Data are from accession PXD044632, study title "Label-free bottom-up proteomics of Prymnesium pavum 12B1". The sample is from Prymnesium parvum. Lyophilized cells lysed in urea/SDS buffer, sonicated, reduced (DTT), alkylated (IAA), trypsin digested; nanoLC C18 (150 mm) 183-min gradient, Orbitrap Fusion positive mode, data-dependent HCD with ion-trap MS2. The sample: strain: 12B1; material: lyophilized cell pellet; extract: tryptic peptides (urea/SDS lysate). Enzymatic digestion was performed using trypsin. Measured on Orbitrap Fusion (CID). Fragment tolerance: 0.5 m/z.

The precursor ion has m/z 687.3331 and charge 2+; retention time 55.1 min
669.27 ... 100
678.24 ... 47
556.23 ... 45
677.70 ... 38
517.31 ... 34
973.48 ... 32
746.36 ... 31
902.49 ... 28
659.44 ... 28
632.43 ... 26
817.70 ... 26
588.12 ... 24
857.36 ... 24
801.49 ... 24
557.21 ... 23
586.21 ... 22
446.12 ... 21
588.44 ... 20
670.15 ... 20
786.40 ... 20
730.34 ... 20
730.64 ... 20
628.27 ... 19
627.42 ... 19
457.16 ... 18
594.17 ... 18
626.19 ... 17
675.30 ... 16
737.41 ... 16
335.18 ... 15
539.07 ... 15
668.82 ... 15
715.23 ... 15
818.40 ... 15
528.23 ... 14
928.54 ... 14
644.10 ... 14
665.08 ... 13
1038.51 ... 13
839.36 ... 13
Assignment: EAAEATAAAAAEAAR
ID confidence: 99%
PTMs: none | Chemical formula: C55H92N18O23 | Explained intensity: 38% | Bond coverage: 8 of 14 | Organism: Prymnesium parvum | Order not shown by the fragments: E1-E4, E12-R15
Peaks accounted for: {"y4": 446.12, "y5": 517.31, "y6": 588.12, "y7": 659.44, "y8": 730.34, "y9": 801.49, "y10": 902.49, "y11": 973.48, "b8": 715.23, "b9": 786.40, "b10": 857.36, "b11": 928.54, "b7-H2O": 626.19, "b10-H2O": 839.36, "p-H2O²⁺": 678.24}